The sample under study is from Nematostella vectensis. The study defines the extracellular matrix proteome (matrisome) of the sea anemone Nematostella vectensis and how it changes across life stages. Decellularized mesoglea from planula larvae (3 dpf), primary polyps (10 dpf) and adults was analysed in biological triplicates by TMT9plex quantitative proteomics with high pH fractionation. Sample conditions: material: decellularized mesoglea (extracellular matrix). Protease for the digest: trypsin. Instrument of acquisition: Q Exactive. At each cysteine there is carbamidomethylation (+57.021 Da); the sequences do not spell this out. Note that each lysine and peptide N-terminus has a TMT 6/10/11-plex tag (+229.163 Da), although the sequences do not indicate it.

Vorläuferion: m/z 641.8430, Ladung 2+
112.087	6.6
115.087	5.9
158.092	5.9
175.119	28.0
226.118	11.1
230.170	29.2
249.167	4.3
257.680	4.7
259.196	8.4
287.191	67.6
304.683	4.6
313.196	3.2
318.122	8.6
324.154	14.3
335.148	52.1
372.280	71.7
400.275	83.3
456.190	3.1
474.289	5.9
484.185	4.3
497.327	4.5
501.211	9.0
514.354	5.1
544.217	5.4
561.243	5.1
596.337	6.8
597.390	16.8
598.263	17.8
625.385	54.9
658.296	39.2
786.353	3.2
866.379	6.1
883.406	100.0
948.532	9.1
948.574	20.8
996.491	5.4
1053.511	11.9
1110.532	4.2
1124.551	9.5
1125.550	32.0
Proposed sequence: GIPQPPECR (99%)
Elemental formula: C52[13C]4H92N15[15N]O16S
Precursor mass error: +0.9 ppm
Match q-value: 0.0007
Neutral mass: 1281.671 Da
Termini: one end was not made by the enzyme
Order taken from the database: P6-E7
Fragment assignments:
112.087	6.6 [immonium R-NH3]
115.087	5.9 [unassigned]
158.092	5.9 [y1-NH3]
175.119	28.0 [y1]
226.118	11.1 [internal-PQ]
230.170	29.2 [whole tag]
249.167	4.3 [unassigned]
257.680	4.7 [unassigned]
259.196	8.4 [a1]
287.191	67.6 [b1]
304.683	4.6 [unassigned]
313.196	3.2 [unassigned]
318.122	8.6 [y2-NH3]
324.154	14.3 [internal-PPE]
335.148	52.1 [y2]
372.280	71.7 [a2]
400.275	83.3 [b2]
456.190	3.1 [unassigned]
474.289	5.9 [unassigned]
484.185	4.3 [internal-PPEC]
497.327	4.5 [b3]
501.211	9.0 [unassigned]
514.354	5.1 [unassigned]
544.217	5.4 [y4-NH3]
561.243	5.1 [y4]
596.337	6.8 [unassigned]
597.390	16.8 [a4]
598.263	17.8 [unassigned]
625.385	54.9 [b4]
658.296	39.2 [y5]
786.353	3.2 [y6]
866.379	6.1 [y7-NH3]
883.406	100.0 [y7]
948.532	9.1 [b7]
948.574	20.8 [unassigned]
996.491	5.4 [y8]
1053.511	11.9 [unassigned]
1110.532	4.2 [unassigned]
1124.551	9.5 [unassigned]
1125.550	32.0 [unassigned]